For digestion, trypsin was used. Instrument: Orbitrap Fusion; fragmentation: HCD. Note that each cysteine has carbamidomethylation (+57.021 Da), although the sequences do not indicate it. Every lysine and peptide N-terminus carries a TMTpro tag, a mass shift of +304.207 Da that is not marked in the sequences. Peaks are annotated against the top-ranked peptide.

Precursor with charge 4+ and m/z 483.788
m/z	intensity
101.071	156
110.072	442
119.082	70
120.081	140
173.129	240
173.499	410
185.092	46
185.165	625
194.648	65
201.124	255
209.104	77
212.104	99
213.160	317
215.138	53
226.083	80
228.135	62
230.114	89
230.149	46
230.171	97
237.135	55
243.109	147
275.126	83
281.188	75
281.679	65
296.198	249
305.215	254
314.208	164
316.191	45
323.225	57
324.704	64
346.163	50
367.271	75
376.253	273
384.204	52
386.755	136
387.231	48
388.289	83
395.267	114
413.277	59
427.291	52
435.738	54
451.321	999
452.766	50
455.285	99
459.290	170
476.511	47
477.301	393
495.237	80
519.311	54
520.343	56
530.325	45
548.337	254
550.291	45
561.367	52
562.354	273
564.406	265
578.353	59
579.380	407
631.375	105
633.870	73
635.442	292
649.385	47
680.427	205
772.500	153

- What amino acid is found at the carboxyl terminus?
  Lysine (K).

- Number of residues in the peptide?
  Peptide length = 12 residues.

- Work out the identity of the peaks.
  y1 +K 451.321
y2 +L 564.406
y3 +A 635.442
y4 +H 772.500
y4(2+) 386.755
y5(2+) +H 455.285
y7(2+) +FV 578.353
b1 +A 376.253
b2 +T 477.301
b3 +A 548.337
b4 +T 649.385
y8-NH3(2+) 633.870
b2-H2O 459.290
b3-H2O 530.325
b4-H2O 631.375
a3 520.343
int. HA 209.104
int. TQ-H2O 212.104
int. TQ 230.114
int. VH 237.135
int. HH 275.126
int. HHA 346.163
int. FVH 384.204
immonium Q 101.071
immonium H 110.072
immonium F 120.081
cleaved tag 305.215

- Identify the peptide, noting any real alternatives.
  ATATQFVHHALK
Confidence: 99%
Other contenders: none close

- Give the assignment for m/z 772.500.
  The ion observed at m/z 772.500 is y4. It represents the last 4 residues (HALK), charge 1+.

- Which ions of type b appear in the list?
  b1, b2, b3 and b4.

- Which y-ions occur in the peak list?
  y1, y2, y3, y4, y5 and y7.

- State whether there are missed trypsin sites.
  No missed cleavages.